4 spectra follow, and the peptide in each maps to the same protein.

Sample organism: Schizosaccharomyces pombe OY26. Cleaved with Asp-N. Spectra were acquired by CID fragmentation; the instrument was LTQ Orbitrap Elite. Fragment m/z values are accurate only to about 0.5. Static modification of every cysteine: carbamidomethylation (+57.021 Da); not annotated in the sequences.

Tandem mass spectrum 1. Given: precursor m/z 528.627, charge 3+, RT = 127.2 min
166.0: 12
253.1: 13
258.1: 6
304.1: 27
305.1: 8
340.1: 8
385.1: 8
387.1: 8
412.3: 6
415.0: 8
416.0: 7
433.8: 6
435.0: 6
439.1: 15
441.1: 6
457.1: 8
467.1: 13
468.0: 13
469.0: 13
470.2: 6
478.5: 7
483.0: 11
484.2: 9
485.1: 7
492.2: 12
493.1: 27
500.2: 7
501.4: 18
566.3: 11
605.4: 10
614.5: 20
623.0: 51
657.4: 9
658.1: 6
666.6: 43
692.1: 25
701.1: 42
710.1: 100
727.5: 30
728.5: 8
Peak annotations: 710.1 b13^2, 623.0 b11^2, 666.6 b12^2, 701.1 b13-H2O^2, 727.5 b7, 493.1 b9^2, 253.1 y2, 166.0 y1, 566.3 b10^2, 657.4 b12-H2O^2, 728.5 b7+i, 340.1 y3, 258.1 b5^2
Rank 1: DSLKAVIKEFLSSF (99%)

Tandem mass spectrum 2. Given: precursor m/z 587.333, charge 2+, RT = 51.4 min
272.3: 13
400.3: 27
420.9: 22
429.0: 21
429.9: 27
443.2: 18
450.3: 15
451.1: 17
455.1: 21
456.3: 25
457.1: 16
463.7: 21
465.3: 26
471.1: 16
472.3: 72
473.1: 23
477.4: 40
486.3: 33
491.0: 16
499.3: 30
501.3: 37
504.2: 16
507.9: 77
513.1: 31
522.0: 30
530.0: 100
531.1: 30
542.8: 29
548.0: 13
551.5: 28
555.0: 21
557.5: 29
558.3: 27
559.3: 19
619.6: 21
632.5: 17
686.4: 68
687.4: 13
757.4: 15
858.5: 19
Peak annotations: 530.0 y10^2, 686.4 b6, 501.3 b4, 486.3 b9^2, 400.3 b3, 858.5 b8, 687.4 b6+i, 272.3 b2
Rank 1: DRQTGKTAIAL (99%)

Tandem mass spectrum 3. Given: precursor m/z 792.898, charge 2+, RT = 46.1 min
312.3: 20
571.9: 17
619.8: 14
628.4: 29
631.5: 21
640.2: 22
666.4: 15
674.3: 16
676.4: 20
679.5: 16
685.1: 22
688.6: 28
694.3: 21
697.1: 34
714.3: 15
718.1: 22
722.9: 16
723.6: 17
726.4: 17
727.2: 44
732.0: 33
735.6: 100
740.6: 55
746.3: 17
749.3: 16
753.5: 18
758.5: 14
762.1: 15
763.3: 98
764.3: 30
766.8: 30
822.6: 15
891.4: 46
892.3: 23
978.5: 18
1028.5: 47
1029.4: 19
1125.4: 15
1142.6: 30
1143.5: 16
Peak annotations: 735.6 y12^2, 763.3 y6, 740.6 b12^2, 1028.5 y8, 891.4 y7, 697.1 b11^2, 764.3 y6+i, 1142.6 y9, 628.4 y10^2, 892.3 y7+i, 685.1 y11^2, 694.3 b6, 676.4 b6-H2O, 1029.4 y8+i, 978.5 b8, 571.9 y9^2, 746.3 y6-NH3, 1143.5 y9+i, 666.4 a6
Rank 1: DTILNHKRWNNSS (99%)

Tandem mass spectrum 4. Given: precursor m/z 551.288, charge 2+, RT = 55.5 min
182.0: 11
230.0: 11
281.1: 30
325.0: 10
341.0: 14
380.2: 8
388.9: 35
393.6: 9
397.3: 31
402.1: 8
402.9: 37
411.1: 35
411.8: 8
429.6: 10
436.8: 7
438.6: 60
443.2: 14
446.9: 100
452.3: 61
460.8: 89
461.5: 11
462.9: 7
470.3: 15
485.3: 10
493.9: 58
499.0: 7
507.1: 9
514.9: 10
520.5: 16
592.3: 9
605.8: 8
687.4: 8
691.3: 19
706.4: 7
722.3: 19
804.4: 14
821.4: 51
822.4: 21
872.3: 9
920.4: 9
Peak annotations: 460.8 b9^2, 493.9 y9^2, 821.4 b8, 411.1 b8^2, 281.1 y2, 822.4 b8+i, 722.3 b7, 804.4 b8-NH3, 230.0 b2, 182.0 y1, 920.4 b9, 872.3 y8, 687.4 y6, 380.2 y3, 402.1 b8-H2O^2, 436.8 y8^2
Rank 1: DNGKHGLVVY (99%)

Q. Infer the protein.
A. ATP synthase subunit alpha, mitochondrial (atp1, P24487).

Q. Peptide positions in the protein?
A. DRQTGKTAIAL (198-208), DTILNHKRWNNSS (209-221), DNGKHGLVVY (287-296), DSLKAVIKEFLSSF (523-536).

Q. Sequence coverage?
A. In residues: 48 of 536, or 9%.